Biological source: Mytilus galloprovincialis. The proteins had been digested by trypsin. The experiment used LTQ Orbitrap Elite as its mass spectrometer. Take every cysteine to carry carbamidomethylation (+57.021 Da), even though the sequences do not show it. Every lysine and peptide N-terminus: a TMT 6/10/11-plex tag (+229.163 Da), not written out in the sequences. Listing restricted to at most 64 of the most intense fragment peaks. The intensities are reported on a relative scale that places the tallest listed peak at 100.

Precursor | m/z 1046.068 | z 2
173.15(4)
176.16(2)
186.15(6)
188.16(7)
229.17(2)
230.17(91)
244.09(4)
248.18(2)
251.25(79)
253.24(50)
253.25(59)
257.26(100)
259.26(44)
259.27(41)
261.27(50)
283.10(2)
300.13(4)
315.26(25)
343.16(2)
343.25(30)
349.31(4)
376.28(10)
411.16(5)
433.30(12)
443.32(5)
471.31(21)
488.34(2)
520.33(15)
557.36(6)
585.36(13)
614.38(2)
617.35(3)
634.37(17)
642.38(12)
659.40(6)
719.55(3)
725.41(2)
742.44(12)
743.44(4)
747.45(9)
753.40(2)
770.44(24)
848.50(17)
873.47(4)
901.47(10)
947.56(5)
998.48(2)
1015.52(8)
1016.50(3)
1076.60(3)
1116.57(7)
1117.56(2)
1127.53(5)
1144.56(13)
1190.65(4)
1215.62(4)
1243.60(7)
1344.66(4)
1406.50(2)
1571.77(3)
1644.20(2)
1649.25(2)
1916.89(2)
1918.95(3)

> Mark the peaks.
376.28 y1 +K, 433.30 y2 +G, 520.33 y3 +S, 634.37 y4 +N, 747.45 y5 +L, 848.50 y6 +T, 947.56 y7 +V, 1190.65 y9 +NE, 343.25 b1 +L, 471.31 b2 +Q, 585.36 b3 +N, 642.38 b4 +G, 770.44 b5 +Q, 901.47 b6 +M, 1015.52 b7 +N, 1144.56 b8 +E, 617.35 y4-NH3, 753.40 b5-NH3, 998.48 b7-NH3, 1127.53 b8-NH3, 315.26 a1, 443.32 a2, 557.36 a3, 614.38 a4, 742.44 a5, 1116.57 a8, 300.13 int. QNG, 343.16 int. NEV, 230.17 intact tag

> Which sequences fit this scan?
LQNGQMNEVTLNSGK [0.99]

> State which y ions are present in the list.
y1, y2, y3, y4, y5, y6, y7 and y9.